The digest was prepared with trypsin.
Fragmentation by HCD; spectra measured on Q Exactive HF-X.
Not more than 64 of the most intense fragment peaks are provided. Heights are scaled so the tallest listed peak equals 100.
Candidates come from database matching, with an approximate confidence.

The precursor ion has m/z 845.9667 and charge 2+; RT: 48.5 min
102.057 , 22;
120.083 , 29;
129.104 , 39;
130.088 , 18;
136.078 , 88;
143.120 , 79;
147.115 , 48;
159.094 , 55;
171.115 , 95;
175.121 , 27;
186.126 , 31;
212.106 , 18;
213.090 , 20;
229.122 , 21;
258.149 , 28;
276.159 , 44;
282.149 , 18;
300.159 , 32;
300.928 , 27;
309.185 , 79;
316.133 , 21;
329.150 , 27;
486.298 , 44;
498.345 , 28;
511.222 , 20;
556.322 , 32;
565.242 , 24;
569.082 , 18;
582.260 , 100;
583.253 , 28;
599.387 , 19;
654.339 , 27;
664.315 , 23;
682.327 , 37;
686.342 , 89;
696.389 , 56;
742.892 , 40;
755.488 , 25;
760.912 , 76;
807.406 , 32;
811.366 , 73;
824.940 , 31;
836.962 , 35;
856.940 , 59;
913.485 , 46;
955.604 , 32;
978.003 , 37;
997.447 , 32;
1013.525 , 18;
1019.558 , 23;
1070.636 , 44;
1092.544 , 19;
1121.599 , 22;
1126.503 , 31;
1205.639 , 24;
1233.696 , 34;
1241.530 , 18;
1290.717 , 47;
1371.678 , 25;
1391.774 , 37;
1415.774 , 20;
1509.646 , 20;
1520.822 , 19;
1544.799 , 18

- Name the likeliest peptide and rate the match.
  1. AVETGYDSIRLPIEK | confident

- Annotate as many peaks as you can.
  102.057 [imm E] | 129.104 [y1-H2O] | 130.088 [y1-NH3] | 136.078 [imm Y] | 143.120 [a2] | 147.115 [y1] | 171.115 [b2] | 229.122 [VE internal] | 258.149 [y2-H2O] | 276.159 [y2] | 282.149 [b3-H2O] | 300.159 [b3] | 486.298 [y4] | 599.387 [y5] | 696.389 [y12(2+)] | 755.488 [y6] | 760.912 [y13(2+)] | 836.962 [precursor-H2O(2+)] | 955.604 [y8] | 1070.636 [y9] | 1092.544 [b10] | 1205.639 [b11] | 1233.696 [y10] | 1290.717 [y11] | 1391.774 [y12] | 1415.774 [b13] | 1520.822 [y13]

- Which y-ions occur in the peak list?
  y1, y2, y4, y5, y6, y8, y9, y10, y11, y12 and y13.